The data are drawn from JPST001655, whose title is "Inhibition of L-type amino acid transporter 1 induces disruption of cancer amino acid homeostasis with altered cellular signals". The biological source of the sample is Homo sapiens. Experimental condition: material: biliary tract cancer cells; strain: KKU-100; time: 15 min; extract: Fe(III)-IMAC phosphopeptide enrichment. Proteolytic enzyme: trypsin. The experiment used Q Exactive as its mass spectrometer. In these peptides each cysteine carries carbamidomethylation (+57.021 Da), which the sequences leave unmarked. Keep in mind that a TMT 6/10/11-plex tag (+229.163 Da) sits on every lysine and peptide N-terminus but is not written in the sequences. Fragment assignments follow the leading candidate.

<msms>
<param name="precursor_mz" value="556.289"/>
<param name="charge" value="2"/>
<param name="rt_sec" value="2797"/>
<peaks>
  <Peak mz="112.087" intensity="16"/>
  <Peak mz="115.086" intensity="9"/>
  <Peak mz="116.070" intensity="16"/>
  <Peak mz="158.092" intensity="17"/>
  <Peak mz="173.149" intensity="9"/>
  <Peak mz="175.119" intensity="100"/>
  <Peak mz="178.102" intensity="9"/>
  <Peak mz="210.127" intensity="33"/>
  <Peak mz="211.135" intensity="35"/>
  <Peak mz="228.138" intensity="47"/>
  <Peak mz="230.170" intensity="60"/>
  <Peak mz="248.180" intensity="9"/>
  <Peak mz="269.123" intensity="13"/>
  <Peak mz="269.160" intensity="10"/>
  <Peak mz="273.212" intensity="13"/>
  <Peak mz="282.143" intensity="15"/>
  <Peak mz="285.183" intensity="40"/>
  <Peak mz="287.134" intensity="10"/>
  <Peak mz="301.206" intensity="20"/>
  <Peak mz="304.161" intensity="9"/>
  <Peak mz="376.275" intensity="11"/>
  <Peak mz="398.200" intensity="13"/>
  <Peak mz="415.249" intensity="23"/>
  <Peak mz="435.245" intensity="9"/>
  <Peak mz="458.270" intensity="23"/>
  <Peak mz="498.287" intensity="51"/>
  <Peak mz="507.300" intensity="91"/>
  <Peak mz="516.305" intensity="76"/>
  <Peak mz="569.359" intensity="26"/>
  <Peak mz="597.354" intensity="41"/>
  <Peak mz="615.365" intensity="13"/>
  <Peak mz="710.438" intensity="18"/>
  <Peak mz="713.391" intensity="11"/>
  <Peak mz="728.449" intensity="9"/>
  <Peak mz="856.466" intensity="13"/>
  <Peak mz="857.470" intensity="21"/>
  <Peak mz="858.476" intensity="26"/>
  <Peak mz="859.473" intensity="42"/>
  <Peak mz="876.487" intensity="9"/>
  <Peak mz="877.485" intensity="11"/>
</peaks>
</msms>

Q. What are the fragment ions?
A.
  175.119 y1
  304.161 y2
  301.206 b1
  415.249 b2
  158.092 y1-NH3
  287.134 y2-NH3
  713.391 y6-H3PO4
  498.287 b3-H3PO4
  597.354 b4-H3PO4
  710.438 b5-H3PO4
  273.212 a1
  507.300 prec-H3PO4^2
  112.087 imm(R-NH3)
  230.170 cleaved tag

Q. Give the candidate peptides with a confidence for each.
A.
1. ANT[Phospho]VLER 0.99

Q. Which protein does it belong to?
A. Proton-transporting V-type ATPase complex assembly regulator TMEM9 (TMEM9, Q9P0T7), residues 150 to 156.

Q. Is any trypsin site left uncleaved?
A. No missed cleavages.

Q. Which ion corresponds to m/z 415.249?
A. At m/z 415.249: b2, corresponding to the first 2 residues (AN), charge 1+.

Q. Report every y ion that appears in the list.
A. y1 and y2.